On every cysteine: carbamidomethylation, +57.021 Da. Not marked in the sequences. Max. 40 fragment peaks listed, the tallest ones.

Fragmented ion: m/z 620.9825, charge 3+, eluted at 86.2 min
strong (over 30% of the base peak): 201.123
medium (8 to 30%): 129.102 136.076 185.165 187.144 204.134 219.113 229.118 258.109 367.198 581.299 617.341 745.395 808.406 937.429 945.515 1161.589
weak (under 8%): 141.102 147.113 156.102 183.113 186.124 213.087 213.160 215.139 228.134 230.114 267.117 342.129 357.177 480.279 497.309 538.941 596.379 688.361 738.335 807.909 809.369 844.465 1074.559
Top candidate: DIQETLSETVQHIYGK
Probability correct: 99%
Other possibilities: none found
Monoisotopic mass: 1859.9265 Da | Intensity explained: 75% | From protein: NAD dependent epimerase/dehydratase family protein (MXAN_1527, Q1DC44) | Protein positions: 307-322 | Species: Myxococcus xanthus
Fragment ions: y1 at 147.11, y2 at 204.13, y3 at 367.20, y4 at 480.28, y5 at 617.34, y6 at 745.40, y7 at 844.47, y8 at 945.52, y9 at 1074.56, y10 at 1161.59, y10²⁺ at 581.30, y12²⁺ at 688.36, b2 at 229.12, b3 at 357.18, y1-H2O at 129.10, y2-H2O at 186.12, y14-H2O²⁺ at 807.91, y14-NH3²⁺ at 808.41, a2 at 201.12, int. TL-CO at 187.14, int. TL at 215.14, int. VQ at 228.13, int. QE-CO at 230.11, int. QE at 258.11, imm Y at 136.08

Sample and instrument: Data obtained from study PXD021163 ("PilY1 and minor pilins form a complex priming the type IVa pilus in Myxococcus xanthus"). The specimen is from Myxococcus xanthus DK 1622. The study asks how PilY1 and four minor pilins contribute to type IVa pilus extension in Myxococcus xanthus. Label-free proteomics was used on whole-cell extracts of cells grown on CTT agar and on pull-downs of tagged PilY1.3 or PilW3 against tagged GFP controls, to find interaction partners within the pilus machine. Experimental condition: strain: DK1622 derivative. The proteins were cleaved with trypsin. What were the spectra measured on? Q Exactive.